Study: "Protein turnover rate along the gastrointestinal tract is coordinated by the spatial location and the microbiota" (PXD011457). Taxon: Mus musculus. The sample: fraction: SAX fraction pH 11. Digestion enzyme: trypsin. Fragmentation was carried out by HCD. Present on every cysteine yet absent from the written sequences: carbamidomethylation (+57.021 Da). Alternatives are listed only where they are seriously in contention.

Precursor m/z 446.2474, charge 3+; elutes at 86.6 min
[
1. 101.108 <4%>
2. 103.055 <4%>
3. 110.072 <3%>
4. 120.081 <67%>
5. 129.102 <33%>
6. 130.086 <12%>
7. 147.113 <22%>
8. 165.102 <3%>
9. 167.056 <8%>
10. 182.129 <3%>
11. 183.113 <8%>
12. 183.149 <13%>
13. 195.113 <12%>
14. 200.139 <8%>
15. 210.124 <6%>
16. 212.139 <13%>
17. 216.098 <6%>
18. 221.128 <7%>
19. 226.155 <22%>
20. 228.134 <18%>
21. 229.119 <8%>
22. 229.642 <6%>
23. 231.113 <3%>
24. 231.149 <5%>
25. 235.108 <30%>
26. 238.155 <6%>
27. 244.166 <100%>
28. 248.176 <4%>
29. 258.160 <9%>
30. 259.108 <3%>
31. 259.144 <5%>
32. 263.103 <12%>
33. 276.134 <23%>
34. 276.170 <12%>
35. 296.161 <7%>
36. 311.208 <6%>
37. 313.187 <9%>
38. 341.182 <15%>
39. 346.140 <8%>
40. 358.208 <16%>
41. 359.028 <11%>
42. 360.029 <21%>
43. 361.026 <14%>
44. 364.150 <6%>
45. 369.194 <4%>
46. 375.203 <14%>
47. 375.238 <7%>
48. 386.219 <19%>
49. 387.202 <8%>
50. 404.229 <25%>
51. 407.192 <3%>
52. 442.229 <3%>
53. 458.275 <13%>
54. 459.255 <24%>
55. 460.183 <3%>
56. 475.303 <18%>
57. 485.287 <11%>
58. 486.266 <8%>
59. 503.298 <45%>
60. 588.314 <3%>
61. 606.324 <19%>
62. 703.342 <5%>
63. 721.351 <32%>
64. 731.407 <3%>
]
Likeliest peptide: KFQVLDFTNPK (high)
PTMs: none | Theoretical neutral mass: 1335.7187 Da | Precursor mass error: +1.3 ppm | Intensity explained: 78% | Backbone bonds with an ion: 9 of 10 | Protein match: Large ribosomal subunit protein uL1m (Mrpl1, Q99N96)
Peak annotations:
[
1. 101.108 <4%> "a1"
2. 103.055 <4%> "?"
3. 110.072 <3%> "?"
4. 120.081 <67%> "Imm-F"
5. 129.102 <33%> "y1-H2O"
6. 130.086 <12%> "y1-NH3"
7. 147.113 <22%> "y1"
8. 165.102 <3%> "?"
9. 167.056 <8%> "?"
10. 182.129 <3%> "?"
11. 183.113 <8%> "?"
12. 183.149 <13%> "?"
13. 195.113 <12%> "?"
14. 200.139 <8%> "int QV-CO"
15. 210.124 <6%> "?"
16. 212.139 <13%> "?"
17. 216.098 <6%> "int TN"
18. 221.128 <7%> "y4-H2O++"
19. 226.155 <22%> "y2-H2O"
20. 228.134 <18%> "int QV"
21. 229.119 <8%> "int LD"
22. 229.642 <6%> "?"
23. 231.113 <3%> "?"
24. 231.149 <5%> "?"
25. 235.108 <30%> "int DF-CO"
26. 238.155 <6%> "?"
27. 244.166 <100%> "y2"
28. 248.176 <4%> "a2"
29. 258.160 <9%> "b2-H2O"
30. 259.108 <3%> "?"
31. 259.144 <5%> "b2-NH3"
32. 263.103 <12%> "int DF"
33. 276.134 <23%> "int FQ"
34. 276.170 <12%> "b2"
35. 296.161 <7%> "?"
36. 311.208 <6%> "?"
37. 313.187 <9%> "?"
38. 341.182 <15%> "y3-NH3"
39. 346.140 <8%> "int DFT-H2O"
40. 358.208 <16%> "y3"
41. 359.028 <11%> "?"
42. 360.029 <21%> "?"
43. 361.026 <14%> "?"
44. 364.150 <6%> "int DFT"
45. 369.194 <4%> "?"
46. 375.203 <14%> "int FQV"
47. 375.238 <7%> "?"
48. 386.219 <19%> "b3-H2O"
49. 387.202 <8%> "b3-NH3"
50. 404.229 <25%> "b3"
51. 407.192 <3%> "?"
52. 442.229 <3%> "y4-NH3"
53. 458.275 <13%> "?"
54. 459.255 <24%> "y4"
55. 460.183 <3%> "?"
56. 475.303 <18%> "a4"
57. 485.287 <11%> "b4-H2O"
58. 486.266 <8%> "b4-NH3"
59. 503.298 <45%> "b4"
60. 588.314 <3%> "y5-H2O"
61. 606.324 <19%> "y5"
62. 703.342 <5%> "y6-H2O"
63. 721.351 <32%> "y6"
64. 731.407 <3%> "b6"
]